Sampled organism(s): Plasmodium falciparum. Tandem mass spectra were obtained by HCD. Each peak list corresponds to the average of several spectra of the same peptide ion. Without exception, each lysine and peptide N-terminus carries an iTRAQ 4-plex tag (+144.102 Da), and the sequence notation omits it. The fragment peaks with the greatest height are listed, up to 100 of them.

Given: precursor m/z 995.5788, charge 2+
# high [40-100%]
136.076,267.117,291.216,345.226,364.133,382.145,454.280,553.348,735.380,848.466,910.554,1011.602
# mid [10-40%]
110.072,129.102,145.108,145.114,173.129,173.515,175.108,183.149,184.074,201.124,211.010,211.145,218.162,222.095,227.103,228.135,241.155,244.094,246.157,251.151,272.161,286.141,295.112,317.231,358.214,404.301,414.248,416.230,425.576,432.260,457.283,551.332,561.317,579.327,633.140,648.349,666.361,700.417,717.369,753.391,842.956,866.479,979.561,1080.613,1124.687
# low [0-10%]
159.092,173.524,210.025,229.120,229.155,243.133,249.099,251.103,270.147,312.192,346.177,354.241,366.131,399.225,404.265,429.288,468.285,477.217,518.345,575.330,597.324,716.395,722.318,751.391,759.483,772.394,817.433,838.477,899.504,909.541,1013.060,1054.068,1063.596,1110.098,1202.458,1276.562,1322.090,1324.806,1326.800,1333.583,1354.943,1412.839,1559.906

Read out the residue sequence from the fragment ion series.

Neutral mass 1989.143 Da (precursor m/z 995.5788, 2+).

y series, reading in from the C-terminus, initial value water plus a proton (19.018):
y1 291.216: +272.198 = K(+144.10)
y2 454.280: +163.064 = Y
y3 553.348: +99.068 = V
y4 700.417: +147.069 = F
y6 910.554: +210.137 = a gap that may be L/I + P (this step gives no order)
y7 1011.602: +101.048 = T
y8 1124.687: +113.085 = L/I
y10 1324.806: +200.119 = a gap that may be L/I + S, or T + V (this step gives no order)
Interval from the last y ion to the full peptide (MH+): 665.34 = an unread stretch

b-ion ladder, read starting at the N-terminus, from a single proton (1.007):
b1 246.157: +245.150 = T with the terminal +144.10
b2 345.226: +99.069 = V
b3 432.260: +87.034 = S
b4 579.327: +147.067 = F
b5 666.361: +87.034 = S
b6 753.391: +87.030 = S
b7 866.479: +113.088 = L/I
b8 979.561: +113.082 = L/I
b9 1080.613: +101.052 = T

Sequence with mass gaps: TVSFSSLLT(210.137 Da)FVYK. L stands for leucine or isoleucine, which have the same mass.

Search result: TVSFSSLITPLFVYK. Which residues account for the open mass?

PL weighs 210.137, for the gap of 210.137.
The peptide's calculated mass is 1989.143 Da.

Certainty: 99%
What each peak is:
- 454.280: y2
- 910.554: y6
- 291.216: y1
- 136.076: imm(Y)
- 735.380: b6-H2O
- 848.466: b7-H2O
- 1011.602: y7
- 553.348: y3
- 345.226: b2
- 246.157: b1
- 414.248: b3-H2O
- 666.361: b5
- 561.317: b4-H2O
- 700.417: y4
- 432.260: b3
- 866.479: b7
- 1124.687: y8
- 145.108: cleaved tag
- 753.391: b6
- 579.327: b4
- 211.145: int(PL)
- 979.561: b8
- 201.124: int(SL)
- 173.129: int(SL-CO)
- 183.149: int(PL-CO)
- 648.349: b5-H2O
- 218.162: a1
- 358.214: int(PLF)
- 1080.613: b9
- 317.231: a2
- 457.283: int(PLFV)
- 551.332: a4
- 838.477: a7
- 404.265: a3
- 312.192: int(ITP)
- 1324.806: y10